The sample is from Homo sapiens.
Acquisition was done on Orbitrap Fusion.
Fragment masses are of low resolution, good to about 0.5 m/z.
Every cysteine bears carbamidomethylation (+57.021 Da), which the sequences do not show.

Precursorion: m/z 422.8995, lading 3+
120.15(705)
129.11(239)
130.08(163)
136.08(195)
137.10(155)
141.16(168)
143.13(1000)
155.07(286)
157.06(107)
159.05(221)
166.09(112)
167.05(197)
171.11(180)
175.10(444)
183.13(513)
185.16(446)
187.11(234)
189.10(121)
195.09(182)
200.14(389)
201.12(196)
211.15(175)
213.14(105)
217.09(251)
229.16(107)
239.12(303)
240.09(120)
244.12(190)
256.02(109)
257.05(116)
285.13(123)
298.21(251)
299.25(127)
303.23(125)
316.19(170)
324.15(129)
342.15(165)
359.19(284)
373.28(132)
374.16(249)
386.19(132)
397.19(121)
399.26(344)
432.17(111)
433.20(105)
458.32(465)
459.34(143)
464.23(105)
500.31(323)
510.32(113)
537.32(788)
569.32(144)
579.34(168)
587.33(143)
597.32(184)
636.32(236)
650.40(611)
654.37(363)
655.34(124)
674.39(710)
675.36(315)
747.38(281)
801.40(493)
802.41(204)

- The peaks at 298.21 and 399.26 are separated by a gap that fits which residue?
  Measured gap 101.05 versus residue mass 101.05: a match to threonine (T).

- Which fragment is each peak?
  120.15 Imm-F, 185.16 y1, 200.14 a2, 211.15 b2-NH3, 298.21 y2, 399.26 y3, 500.31 y4, 597.32 y5, 654.37 y6, 655.34 y6 isotope, 801.40 y7, 802.41 y7 isotope

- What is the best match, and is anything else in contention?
  NITHFGPTTLR(+10.01)
Probability: 99%

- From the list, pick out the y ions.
  y1, y2, y3, y4, y5, y6 and y7.